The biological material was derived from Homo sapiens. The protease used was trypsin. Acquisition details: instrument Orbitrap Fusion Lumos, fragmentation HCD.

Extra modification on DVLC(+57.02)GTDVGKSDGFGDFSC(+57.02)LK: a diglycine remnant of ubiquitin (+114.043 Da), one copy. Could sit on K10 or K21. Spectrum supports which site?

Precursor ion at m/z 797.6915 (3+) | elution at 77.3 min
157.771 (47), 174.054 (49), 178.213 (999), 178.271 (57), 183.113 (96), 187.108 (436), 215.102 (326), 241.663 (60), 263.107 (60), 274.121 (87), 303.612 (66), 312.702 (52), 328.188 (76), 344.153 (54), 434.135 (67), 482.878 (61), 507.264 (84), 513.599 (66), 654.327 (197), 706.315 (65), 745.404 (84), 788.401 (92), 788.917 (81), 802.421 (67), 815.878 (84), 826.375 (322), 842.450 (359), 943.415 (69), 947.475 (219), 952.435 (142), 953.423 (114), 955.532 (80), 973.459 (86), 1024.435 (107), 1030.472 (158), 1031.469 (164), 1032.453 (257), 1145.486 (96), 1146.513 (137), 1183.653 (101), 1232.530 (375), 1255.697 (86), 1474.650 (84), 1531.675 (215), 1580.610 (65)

It is K10, and not K21, that fits y5 at 654.327, y7 at 826.375 and y11 at 1232.530. The modification is on K10: DVLC(+57.02)GTDVGK(+114.04)SDGFGDFSC(+57.02)LK.

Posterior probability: 0.99
Fragment assignments:
  187.11 a2
  215.10 b2
  274.12 internal LC(+57.02)
  328.19 b3
  434.14 internal C(+57.02)GTD
  507.26 y4
  654.33 y5
  815.88 y14^2
  826.38 y7
  943.42 y17-18^2
  952.44 y17^2
  973.46 y8
  1030.47 y9
  1031.47 y9 13C
  1032.45 y18^2
  1145.49 y10
  1232.53 y11
  1474.65 y12
  1531.68 y13